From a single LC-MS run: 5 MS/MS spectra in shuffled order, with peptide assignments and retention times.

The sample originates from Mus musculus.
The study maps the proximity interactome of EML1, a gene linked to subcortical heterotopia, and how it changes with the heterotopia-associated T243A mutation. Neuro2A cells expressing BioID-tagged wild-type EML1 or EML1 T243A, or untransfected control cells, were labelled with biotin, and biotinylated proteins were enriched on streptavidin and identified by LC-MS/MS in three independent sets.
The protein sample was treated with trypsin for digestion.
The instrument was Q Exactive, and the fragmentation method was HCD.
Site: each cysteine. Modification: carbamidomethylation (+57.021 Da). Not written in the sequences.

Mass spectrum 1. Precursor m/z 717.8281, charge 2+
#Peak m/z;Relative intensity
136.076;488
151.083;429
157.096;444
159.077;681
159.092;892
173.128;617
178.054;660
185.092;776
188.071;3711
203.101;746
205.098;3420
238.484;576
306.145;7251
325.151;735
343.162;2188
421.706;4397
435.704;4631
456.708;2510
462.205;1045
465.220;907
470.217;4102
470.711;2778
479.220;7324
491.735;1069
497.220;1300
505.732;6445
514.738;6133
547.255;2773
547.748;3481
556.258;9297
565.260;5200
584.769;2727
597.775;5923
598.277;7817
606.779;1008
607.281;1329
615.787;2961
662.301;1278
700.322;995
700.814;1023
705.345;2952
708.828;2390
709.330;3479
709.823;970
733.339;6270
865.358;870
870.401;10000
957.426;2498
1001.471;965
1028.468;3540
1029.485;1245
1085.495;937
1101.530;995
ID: NNYRNAHSATTW (0.99)
Labelled peaks: b7 at 870.401; b10-H2O++ at 556.258; b8++ at 479.220; y2 at 306.145; b9-H2O++ at 505.732; b6 at 733.339; b9++ at 514.738; y5 at 565.260; b7++ at 435.704; b8-H2O++ at 470.217; b9 at 1028.468; p-H2O++ isotope at 709.330; y1 at 205.098; b11++ at 615.787; a6 at 705.345; b8-NH3++ at 470.711; y5-H2O at 547.255; b8 at 957.426; p-H2O++ at 708.828; b11-H2O++ isotope at 607.281; b5 at 662.301; b11-H2O++ at 606.779; immonium W at 159.092; internal-TT-H2O at 185.092; internal-TT at 203.101; internal-SA at 159.077; immonium Y at 136.076
RT (min): 32.5

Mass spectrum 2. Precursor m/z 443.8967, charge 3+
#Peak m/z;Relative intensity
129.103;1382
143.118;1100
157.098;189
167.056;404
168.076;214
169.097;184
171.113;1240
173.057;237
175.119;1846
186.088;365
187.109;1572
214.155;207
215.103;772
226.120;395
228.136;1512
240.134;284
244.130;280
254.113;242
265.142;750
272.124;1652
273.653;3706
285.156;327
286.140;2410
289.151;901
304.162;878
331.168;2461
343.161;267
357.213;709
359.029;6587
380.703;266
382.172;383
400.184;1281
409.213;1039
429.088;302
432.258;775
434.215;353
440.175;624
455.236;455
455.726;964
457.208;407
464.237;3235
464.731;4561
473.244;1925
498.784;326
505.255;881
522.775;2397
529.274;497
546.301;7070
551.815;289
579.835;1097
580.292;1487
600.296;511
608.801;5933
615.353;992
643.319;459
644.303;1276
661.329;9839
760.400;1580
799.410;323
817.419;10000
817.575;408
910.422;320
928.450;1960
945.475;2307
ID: LGDVQGVN(deam)NKER (0.99)
Labelled peaks: y7 at 817.419; y5 at 661.329; y4 at 546.301; y11++ at 608.801; y8-NH3++ at 464.731; y4++ at 273.653; y8-H2O++ at 464.237; y5++ at 331.168; b3 at 286.140; y9++ at 522.775; y8 at 945.475; y8-NH3 at 928.450; y8++ at 473.244; y1 at 175.119; internal-GDV at 272.124; y6 at 760.400; internal-DV-CO at 187.109; internal-VQ at 228.136; y10++ at 580.292; internal-GV-CO at 129.103; internal-GDVQ at 400.184; y5-NH3 at 644.303; b2 at 171.113; a2 at 143.118; y7++ at 409.213; b10-NH3++ at 505.255; y2 at 304.162; y3 at 432.258; internal-DV at 215.103; y4-NH3++ at 265.142; y4-NH3 at 529.274; y5-H2O at 643.319; internal-QG at 186.088; internal-VQG at 285.156; y7-H2O at 799.410; internal-DVQ at 343.161; y6++ at 380.703; internal-GD at 173.057; internal-GV at 157.098
RT (min): 25.8

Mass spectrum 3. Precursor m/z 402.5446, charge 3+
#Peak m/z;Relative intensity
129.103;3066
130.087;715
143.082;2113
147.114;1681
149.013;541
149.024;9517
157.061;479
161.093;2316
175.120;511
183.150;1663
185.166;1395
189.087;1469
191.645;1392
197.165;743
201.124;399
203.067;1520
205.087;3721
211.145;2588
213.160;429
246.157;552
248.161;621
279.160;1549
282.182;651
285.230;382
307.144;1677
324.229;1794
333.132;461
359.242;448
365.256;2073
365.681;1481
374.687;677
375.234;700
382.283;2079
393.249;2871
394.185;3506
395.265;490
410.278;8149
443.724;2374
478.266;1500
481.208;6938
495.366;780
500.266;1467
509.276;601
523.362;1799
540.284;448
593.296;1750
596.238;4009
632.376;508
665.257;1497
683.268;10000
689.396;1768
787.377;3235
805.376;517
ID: KAPILSDSSCK (0.99)
Labelled peaks: y6 at 683.268; b4 at 410.278; y4 at 481.208; y5 at 596.238; y1-H2O at 129.103; b4-NH3 at 393.249; a4 at 382.283; b5 at 523.362; internal-PIL at 324.229; y1 at 147.114; y2 at 307.144; y6-H2O at 665.257; a5 at 495.366; y1-NH3 at 130.087; internal-API at 282.182; internal-APIL at 395.265; y6-H2O++ at 333.132
RT (min): 26.6

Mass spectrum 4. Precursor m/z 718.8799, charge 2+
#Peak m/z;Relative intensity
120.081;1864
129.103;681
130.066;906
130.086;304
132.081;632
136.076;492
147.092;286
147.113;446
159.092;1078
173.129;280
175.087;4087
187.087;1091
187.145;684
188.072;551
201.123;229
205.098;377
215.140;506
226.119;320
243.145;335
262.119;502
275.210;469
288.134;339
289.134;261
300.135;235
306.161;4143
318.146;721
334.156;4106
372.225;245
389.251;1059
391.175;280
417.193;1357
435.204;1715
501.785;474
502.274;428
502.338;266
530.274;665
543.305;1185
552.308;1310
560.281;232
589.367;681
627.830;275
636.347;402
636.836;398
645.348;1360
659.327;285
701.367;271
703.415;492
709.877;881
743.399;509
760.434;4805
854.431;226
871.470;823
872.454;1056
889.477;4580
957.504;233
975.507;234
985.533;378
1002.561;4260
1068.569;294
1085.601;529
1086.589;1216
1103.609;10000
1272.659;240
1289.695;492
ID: FWTLEGNSLNKK (0.99)
Labelled peaks: y10 at 1103.609; y7 at 760.434; y8 at 889.477; y9 at 1002.561; a2 at 306.161; b2 at 334.156; immonium F at 120.081; b3 at 435.204; y11++ at 645.348; b3-H2O at 417.193; y10++ at 552.308; y10-NH3 at 1086.589; y10-H2O++ at 543.305; immonium W at 159.092; y3 at 389.251; y8-NH3 at 872.454; p-H2O++ at 709.877; y8-H2O at 871.470; internal-TL-CO at 187.145; y1-H2O at 129.103; y5 at 589.367; b4-H2O at 530.274; y10-H2O at 1085.601; internal-TL at 215.140; y6 at 703.415; y11 at 1289.695; y9++ at 501.785; y2 at 275.210; y1 at 147.113; y11-H2O++ at 636.347; y11-NH3++ at 636.836; y9-NH3 at 985.533; internal-WT at 288.134; internal-NK at 243.145; y1-NH3 at 130.086; b5-H2O at 659.327; internal-SL-CO at 173.129; y4 at 502.338; y3-NH3 at 372.225; internal-SL at 201.123
RT (min): 55.7

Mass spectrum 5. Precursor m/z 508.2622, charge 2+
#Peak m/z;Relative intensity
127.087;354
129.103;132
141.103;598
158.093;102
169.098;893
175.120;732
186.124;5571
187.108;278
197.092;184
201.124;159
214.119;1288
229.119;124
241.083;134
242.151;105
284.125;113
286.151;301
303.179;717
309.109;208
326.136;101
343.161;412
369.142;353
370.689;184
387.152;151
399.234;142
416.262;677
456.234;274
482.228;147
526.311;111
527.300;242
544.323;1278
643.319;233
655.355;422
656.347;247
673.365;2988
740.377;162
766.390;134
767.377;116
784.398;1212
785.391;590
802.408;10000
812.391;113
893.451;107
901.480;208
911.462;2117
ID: NVEEQLQR (0.99)
Labelled peaks: y6 at 802.408; a2 at 186.124; y5 at 673.365; b2 at 214.119; y4 at 544.323; y6-H2O at 784.398; y1 at 175.120; y2 at 303.179; y3 at 416.262; y5-H2O at 655.355; b3 at 343.161; internal-EEQ-H2O at 369.142; y2-NH3 at 286.151; y4-NH3 at 527.300; y7 at 901.480; b2-NH3 at 197.092; internal-VE-CO at 201.124; internal-EEQ at 387.152; y3-NH3 at 399.234; internal-VE at 229.119; y4-H2O at 526.311; internal-QL at 242.151; y1-NH3 at 158.093; b3-NH3 at 326.136
RT (min): 30.1